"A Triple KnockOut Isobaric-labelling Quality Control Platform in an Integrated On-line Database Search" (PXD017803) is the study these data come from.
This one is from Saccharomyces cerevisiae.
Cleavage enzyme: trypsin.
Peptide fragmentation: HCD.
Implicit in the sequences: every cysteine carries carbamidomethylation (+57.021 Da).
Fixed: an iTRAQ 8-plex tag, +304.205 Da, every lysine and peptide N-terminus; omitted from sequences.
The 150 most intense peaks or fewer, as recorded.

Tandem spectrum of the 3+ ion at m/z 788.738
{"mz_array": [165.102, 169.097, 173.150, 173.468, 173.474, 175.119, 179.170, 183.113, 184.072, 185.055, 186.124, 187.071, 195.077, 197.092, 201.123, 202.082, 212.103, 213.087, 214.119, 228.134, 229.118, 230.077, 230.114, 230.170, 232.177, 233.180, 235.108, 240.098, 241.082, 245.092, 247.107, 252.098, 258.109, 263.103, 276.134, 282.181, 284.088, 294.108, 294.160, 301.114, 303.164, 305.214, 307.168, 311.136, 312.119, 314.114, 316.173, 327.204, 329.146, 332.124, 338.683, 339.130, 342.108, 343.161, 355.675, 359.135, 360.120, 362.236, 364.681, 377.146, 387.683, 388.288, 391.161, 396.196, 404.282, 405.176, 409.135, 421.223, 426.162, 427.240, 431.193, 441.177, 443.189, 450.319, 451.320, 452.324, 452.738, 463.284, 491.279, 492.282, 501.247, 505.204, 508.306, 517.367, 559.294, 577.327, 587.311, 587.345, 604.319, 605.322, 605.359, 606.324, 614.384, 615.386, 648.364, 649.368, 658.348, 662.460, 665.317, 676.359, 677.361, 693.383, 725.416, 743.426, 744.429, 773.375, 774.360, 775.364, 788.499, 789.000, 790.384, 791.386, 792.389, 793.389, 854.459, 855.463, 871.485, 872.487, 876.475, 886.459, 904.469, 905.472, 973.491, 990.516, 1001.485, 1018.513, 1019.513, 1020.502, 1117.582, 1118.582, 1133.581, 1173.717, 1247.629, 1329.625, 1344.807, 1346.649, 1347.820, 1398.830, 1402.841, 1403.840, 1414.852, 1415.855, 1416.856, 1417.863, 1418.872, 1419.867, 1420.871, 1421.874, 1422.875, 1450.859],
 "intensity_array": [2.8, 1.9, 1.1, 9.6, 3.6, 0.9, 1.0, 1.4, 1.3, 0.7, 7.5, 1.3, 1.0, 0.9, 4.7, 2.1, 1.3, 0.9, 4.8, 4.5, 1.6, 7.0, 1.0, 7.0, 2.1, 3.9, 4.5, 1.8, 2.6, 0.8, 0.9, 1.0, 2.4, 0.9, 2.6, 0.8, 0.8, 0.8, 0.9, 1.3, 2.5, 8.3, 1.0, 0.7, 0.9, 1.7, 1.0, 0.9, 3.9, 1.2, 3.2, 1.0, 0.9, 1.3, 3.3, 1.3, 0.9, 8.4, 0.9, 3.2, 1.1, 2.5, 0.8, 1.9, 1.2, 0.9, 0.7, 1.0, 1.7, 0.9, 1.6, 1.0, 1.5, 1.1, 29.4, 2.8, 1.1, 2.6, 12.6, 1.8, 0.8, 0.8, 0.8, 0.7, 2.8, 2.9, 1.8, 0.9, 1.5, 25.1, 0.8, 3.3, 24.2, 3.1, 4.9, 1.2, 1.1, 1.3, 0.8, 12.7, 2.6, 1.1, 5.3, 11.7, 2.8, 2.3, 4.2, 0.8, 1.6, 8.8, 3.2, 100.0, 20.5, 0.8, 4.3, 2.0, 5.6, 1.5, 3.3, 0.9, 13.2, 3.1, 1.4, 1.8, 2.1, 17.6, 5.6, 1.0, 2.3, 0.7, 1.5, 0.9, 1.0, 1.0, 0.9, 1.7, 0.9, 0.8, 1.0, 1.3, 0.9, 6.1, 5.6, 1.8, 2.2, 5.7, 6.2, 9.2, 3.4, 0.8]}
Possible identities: {"GENADINVNDFQEYK": "99%"}
Share of listed intensity explained: 73%; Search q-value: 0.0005; Taxon: Saccharomyces cerevisiae
Annotated peaks:
m/z 451.320: y1
m/z 614.384: y2
m/z 743.426: y3
m/z 871.485: y4
m/z 1133.581: y6
m/z 1247.629: y7
m/z 362.236: b1
m/z 491.279: b2
m/z 605.322: b3
m/z 676.359: b4
m/z 791.386: b5
m/z 904.469: b6
m/z 1018.513: b7
m/z 1117.582: b8
m/z 1346.649: b10
m/z 725.416: y3-H2O
m/z 854.459: y4-NH3
m/z 427.240: y4-H2O++
m/z 587.311: b3-H2O
m/z 658.348: b4-H2O
m/z 773.375: b5-H2O
m/z 774.360: b5-NH3
m/z 886.459: b6-H2O
m/z 1001.485: b7-NH3
m/z 1329.625: b10-NH3
m/z 463.284: a2
m/z 577.327: a3
m/z 648.364: a4
m/z 876.475: a6
m/z 990.516: a7
m/z 186.124: internal NV-CO
m/z 187.071: internal AD
m/z 201.123: internal DI-CO
m/z 202.082: internal ND-CO
m/z 214.119: internal NV
m/z 228.134: internal IN
m/z 229.118: internal DI
m/z 230.077: internal ND
m/z 230.114: internal QE-CO
m/z 235.108: internal DF-CO
m/z 240.098: internal QE-H2O
m/z 258.109: internal QE
m/z 263.103: internal DF
m/z 276.134: internal FQ
m/z 301.114: internal NAD
m/z 327.204: internal INV
m/z 329.146: internal VND
m/z 343.161: internal DIN
m/z 377.146: internal NDF
m/z 391.161: internal DFQ
m/z 405.176: internal FQE
m/z 443.189: internal NVND
m/z 505.204: internal NDFQ
m/z 305.214: tag ion
m/z 452.324: y1 isotope
m/z 492.282: b2 isotope
m/z 606.324: b3 isotope
m/z 615.386: y2 isotope
m/z 649.368: a4 isotope
m/z 677.361: b4 isotope
m/z 744.429: y3 isotope
m/z 775.364: b5-NH3 isotope
m/z 792.389: b5 isotope
m/z 793.389: b5 2nd isotope
m/z 855.463: y4-NH3 isotope
m/z 872.487: y4 isotope
m/z 905.472: b6 isotope
m/z 1019.513: b7 isotope
m/z 1020.502: b7 2nd isotope
m/z 1118.582: b8 isotope